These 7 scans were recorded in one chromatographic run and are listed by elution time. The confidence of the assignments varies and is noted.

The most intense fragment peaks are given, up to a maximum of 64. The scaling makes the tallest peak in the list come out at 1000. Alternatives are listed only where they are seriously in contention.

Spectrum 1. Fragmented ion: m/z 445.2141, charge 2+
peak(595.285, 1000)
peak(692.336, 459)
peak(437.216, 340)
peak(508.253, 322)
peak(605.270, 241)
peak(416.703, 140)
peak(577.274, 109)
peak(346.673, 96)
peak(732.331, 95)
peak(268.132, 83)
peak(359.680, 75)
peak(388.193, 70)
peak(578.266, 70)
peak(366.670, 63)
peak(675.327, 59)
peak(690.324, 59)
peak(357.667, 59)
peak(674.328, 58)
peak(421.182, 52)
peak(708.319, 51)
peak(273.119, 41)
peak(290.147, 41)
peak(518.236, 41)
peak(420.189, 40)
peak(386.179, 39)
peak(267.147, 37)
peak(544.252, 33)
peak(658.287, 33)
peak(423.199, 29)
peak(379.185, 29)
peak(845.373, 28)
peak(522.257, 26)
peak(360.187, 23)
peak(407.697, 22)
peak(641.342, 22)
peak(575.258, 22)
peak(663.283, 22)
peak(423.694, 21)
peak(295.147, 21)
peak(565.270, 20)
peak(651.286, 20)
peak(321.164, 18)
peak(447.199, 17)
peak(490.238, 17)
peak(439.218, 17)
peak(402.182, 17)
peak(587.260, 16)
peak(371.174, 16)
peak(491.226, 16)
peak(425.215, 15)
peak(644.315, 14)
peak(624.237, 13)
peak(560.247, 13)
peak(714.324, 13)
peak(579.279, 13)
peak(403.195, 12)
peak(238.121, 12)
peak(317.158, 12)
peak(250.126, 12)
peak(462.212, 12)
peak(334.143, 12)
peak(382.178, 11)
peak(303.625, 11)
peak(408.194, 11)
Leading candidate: GGT(-18.01)PSAFDR (strong, 90%)
Fragment ions: 238.12 internal-GT(-18.01)P, 268.13 internal-T(-18.01)PS, 273.12 y2-17, 290.15 y2, 334.14 internal-AFD, 346.67 y6^2, 379.19 y7-18^2, 388.19 y7^2, 407.70 y8-18^2, 408.19 y8-17^2, 416.70 y8^2, 420.19 y3-17, 437.22 y3, 490.24 y4-18, 491.23 y4-17, 508.25 y4, 577.27 y5-18, 595.29 y5, 674.33 y6-18, 692.34 y6

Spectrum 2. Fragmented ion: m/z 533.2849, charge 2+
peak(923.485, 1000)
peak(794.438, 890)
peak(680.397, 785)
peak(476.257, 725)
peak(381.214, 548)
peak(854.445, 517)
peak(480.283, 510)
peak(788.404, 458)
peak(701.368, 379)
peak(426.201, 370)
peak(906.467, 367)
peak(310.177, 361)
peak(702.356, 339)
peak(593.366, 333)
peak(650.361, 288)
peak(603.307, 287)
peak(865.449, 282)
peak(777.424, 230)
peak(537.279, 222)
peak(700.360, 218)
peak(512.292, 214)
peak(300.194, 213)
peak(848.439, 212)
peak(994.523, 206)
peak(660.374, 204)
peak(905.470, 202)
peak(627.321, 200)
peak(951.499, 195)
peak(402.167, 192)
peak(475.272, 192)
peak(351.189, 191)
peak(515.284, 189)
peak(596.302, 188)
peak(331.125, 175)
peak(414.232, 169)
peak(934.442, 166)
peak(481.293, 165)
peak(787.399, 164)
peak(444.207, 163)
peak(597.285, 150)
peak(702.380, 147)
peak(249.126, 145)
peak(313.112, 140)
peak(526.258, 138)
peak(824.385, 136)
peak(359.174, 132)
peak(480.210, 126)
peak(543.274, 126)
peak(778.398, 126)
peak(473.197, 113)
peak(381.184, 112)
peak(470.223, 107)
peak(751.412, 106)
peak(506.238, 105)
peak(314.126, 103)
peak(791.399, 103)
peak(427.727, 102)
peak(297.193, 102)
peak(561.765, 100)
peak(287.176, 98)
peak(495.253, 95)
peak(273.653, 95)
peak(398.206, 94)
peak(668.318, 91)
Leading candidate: AAENSLVAYK (very strong, 99%)
Fragment ions: 300.19 internal-SLV, 310.18 y2, 331.13 internal-ENS, 381.21 y3, 444.21 internal-ENSL, 473.20 b5, 480.28 y4, 593.37 y5, 680.40 y6, 794.44 y7, 905.47 y8-18, 906.47 y8-17, 923.49 y8, 994.52 y9

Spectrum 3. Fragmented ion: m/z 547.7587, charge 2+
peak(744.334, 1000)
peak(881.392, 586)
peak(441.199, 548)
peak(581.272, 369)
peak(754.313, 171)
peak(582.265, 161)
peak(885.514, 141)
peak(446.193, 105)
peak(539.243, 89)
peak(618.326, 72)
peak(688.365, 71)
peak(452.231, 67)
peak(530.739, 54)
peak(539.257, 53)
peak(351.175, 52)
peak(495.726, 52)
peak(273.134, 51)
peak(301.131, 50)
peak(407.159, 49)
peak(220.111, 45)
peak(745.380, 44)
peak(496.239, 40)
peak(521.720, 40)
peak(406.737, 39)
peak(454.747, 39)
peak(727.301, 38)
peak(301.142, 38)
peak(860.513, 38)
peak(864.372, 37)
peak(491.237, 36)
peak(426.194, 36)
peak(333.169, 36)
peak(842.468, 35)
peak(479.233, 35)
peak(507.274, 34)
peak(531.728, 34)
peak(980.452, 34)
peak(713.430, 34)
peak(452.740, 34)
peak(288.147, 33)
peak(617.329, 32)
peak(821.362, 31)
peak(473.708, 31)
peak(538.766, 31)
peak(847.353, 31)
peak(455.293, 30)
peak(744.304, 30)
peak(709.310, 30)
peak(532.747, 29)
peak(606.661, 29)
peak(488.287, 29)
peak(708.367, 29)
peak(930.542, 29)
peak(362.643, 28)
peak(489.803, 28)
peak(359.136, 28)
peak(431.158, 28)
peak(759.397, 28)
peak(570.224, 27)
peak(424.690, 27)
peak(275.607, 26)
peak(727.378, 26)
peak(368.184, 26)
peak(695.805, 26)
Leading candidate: NVHYENYR (very strong, 99%)
Fragment ions: 273.13 internal-HY-28, 301.13 internal-HY, 333.17 b3-18, 351.18 b3, 407.16 internal-YEN, 441.20 y6^2, 452.23 y3, 496.24 b4-18, 539.24 p-17^2, 570.22 internal-YENY, 581.27 y4, 727.30 y5-17, 744.33 y5, 864.37 y6-17, 881.39 y6, 980.45 y7

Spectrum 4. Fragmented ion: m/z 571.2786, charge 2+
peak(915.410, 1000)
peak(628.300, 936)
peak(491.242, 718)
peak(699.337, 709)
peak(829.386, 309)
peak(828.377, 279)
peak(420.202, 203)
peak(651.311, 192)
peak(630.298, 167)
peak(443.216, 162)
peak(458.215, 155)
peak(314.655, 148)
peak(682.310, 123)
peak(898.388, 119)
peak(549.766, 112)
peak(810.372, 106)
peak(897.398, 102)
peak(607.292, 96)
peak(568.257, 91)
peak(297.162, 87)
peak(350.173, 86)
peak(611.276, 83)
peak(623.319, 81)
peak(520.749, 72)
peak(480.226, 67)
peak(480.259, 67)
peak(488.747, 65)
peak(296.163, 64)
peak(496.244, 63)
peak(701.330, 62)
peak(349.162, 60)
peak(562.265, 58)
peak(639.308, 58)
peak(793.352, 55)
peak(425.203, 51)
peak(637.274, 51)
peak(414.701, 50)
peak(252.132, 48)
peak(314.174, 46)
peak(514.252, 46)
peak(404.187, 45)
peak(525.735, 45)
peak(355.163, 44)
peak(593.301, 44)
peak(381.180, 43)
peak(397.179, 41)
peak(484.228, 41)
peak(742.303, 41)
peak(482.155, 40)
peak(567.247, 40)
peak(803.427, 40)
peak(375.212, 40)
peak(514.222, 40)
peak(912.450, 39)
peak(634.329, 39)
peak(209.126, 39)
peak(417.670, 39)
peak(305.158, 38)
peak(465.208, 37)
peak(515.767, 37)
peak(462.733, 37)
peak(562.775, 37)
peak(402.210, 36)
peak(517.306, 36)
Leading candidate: no peptide assigned

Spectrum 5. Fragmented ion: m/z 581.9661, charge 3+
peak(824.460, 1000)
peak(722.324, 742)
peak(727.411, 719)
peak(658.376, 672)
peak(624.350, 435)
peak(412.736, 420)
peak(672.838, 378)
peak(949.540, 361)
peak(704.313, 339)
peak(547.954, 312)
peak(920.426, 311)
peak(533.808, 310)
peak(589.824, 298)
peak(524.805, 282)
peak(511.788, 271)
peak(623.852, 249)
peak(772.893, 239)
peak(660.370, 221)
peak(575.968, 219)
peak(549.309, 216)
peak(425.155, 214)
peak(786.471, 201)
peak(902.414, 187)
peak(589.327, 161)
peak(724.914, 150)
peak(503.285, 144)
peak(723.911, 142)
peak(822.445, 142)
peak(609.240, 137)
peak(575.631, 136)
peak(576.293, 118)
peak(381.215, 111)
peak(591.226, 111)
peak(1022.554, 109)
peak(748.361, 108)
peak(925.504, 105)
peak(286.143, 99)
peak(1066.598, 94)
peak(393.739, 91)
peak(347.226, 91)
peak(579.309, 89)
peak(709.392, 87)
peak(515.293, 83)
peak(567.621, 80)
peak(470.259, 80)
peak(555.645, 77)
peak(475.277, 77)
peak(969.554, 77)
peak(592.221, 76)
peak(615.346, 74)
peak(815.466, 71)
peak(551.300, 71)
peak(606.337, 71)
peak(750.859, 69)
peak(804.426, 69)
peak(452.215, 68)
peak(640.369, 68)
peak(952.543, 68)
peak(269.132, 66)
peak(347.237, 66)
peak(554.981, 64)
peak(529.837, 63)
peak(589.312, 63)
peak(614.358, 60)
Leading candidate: SRT(+79.97)PSLPTPPTREPK (moderate, 65%) or S(+79.97)RTPSLPTPPTREPK (very weak, 35%)
Fragment ions for the leading candidate: 412.74 y7^2, 425.16 b3, 511.79 y9^2, 549.31 p-98^3, 575.97 p-18^3, 576.29 p-17^3, 591.23 b5-18, 609.24 b5, 624.35 b6-98, 660.37 y12^2, 704.31 b6-18, 709.39 y6-18, 722.32 b6, 727.41 y6, 750.86 b13^2, 822.45 b8-98, 824.46 y7, 902.41 b8-18, 920.43 b8, 925.50 y8, 1022.55 y9

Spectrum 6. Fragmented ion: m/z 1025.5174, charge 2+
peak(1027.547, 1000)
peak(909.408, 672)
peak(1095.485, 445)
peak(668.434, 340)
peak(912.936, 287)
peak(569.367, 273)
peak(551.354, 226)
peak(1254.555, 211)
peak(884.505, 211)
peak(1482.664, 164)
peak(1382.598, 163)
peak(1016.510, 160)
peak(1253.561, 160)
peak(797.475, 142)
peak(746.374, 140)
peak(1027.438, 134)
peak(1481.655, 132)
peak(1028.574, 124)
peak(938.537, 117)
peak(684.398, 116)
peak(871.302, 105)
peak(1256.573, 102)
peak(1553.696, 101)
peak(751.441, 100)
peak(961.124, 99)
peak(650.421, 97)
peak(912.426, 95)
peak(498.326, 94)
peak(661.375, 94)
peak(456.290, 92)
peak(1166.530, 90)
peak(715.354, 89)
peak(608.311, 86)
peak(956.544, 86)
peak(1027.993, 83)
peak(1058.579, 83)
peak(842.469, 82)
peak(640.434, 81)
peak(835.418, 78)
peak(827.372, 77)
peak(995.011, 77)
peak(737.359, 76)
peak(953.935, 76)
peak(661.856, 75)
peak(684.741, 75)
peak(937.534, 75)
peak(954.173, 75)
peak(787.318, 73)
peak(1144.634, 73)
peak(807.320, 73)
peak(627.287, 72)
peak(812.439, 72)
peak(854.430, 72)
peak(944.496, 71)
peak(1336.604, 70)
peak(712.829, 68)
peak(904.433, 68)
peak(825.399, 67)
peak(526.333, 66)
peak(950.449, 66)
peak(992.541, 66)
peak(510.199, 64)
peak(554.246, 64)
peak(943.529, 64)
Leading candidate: LLLGTAVESAWGDEQSAFR (very strong, 99%)
Fragment ions: 498.33 b5, 551.35 b6-18, 569.37 b6, 608.31 y5, 627.29 y11^2, 650.42 b7-18, 668.43 b7, 737.36 y6, 797.48 b8, 827.37 y15^2, 884.51 b9, 909.41 y8, 912.43 y17^2, 937.53 b10-18, 1016.51 p-18^2, 1095.49 y9, 1166.53 y10, 1253.56 y11, 1254.56 y11 iso1, 1382.60 y12, 1481.66 y13, 1482.66 y13 iso1

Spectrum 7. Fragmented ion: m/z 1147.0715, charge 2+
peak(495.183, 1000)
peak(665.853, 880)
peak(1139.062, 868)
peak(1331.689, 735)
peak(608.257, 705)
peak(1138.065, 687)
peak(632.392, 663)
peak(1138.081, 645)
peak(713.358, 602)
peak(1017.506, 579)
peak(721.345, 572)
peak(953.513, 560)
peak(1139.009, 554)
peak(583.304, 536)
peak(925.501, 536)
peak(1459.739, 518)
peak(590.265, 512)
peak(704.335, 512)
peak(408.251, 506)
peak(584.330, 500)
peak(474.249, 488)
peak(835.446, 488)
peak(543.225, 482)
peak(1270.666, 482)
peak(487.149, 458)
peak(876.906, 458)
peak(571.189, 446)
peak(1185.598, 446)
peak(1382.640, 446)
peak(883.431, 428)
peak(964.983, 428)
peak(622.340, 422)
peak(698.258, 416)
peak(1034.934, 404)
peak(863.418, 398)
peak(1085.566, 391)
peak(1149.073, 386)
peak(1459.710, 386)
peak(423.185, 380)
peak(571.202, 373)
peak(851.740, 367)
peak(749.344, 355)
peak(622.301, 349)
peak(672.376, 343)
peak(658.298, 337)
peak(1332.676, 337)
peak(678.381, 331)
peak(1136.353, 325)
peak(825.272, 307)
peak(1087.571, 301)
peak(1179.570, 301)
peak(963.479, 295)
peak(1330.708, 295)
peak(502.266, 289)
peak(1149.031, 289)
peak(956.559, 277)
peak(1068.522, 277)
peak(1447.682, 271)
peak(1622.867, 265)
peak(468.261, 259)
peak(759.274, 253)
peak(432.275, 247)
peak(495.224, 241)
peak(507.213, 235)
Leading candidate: LLC(+47.98)ETLLEPGC(+71.04)QLESLWVK (very weak, 35%)
Fragment ions: 507.21 b4, 590.27 b5-18, 608.26 b5, 632.39 y5, 665.85 y11^2, 721.35 b6, 963.48 b8, 1138.07 p-18^2, 1330.71 y11, 1459.74 y12

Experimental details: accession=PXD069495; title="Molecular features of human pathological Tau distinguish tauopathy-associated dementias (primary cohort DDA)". Origin (species): Homo sapiens. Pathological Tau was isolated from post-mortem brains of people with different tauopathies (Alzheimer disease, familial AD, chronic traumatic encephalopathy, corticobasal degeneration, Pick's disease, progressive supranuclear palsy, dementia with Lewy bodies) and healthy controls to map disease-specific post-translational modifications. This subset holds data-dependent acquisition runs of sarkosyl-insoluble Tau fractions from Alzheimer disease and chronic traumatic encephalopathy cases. Conditions of this sample: material: cerebral cortex; clinical group: Alzheimer disease; extract: sarkosyl-insoluble fraction. The digesting enzyme was trypsin. Mass spectrometer: timsTOF Pro.